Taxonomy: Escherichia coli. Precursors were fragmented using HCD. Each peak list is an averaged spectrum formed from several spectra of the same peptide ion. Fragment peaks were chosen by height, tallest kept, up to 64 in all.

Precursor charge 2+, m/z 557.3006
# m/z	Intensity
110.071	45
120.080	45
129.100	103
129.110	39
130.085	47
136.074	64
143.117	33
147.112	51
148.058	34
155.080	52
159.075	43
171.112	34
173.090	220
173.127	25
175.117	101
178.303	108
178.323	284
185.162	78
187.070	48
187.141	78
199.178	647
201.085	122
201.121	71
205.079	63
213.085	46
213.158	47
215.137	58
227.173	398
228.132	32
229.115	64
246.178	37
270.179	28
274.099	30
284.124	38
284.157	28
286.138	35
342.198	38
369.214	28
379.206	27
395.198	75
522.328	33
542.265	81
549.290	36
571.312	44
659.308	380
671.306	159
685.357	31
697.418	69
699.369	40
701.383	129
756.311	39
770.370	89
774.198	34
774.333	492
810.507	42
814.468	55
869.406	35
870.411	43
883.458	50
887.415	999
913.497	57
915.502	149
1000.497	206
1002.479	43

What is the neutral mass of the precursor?
The calculation (m/z − 1.00728) × 2 returns 1112.587 Da.

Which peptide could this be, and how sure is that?
1) ILLDTYYGR (high, 99%)

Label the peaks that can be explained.
175.117,y1
395.198,y3
659.308,y5
774.333,y6
887.415,y7
1000.497,y8
227.173,b2
869.406,y7-H2O
701.383,b6-H2O
199.178,a2
201.121,int LD-CO
229.115,int LD
342.198,int LLD
129.110,imm R
136.074,imm Y

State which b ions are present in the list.
b2.

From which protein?
Bifunctional aldehyde-alcohol dehydrogenase AdhE (adhE, P0A9Q7), residues 857 to 865.

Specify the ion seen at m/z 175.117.
That's y1 at m/z 175.117, in other words the last residue (R), charge 1+.

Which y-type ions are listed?
y1, y3, y5, y6, y7 and y8.